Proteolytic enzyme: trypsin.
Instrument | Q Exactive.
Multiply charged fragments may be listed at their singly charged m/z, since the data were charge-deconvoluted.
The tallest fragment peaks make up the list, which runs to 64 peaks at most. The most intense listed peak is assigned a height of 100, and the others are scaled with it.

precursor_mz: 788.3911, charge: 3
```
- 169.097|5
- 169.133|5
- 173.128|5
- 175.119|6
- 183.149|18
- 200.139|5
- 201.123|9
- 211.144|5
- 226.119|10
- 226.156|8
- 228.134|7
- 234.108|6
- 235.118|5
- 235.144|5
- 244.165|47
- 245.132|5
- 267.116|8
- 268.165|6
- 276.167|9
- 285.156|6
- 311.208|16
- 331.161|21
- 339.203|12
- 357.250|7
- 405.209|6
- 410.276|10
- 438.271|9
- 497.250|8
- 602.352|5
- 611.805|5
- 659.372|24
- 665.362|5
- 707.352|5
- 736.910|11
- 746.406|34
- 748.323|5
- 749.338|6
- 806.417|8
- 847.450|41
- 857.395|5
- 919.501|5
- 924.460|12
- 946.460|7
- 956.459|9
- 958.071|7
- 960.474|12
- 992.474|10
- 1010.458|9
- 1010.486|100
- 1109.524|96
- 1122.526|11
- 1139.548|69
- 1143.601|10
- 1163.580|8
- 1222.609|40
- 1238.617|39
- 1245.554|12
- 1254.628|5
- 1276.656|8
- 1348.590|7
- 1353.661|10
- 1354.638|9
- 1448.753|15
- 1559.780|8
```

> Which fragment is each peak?
1109.524 → b10
244.165 → y2
847.450 → y9
1222.609 → b11
746.406 → y8
659.372 → y7
1353.661 → b12
1010.458 → b9
497.250 → b4
226.156 → y2-H2O
357.250 → y3
268.165 → internal GLP
611.805 → b11²⁺
245.132 → b2-H2O
235.144 → a2
602.352 → y6
1254.628 → y12

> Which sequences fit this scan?
YVPHPEDTAVIMYTSGSTGLPK, almost certain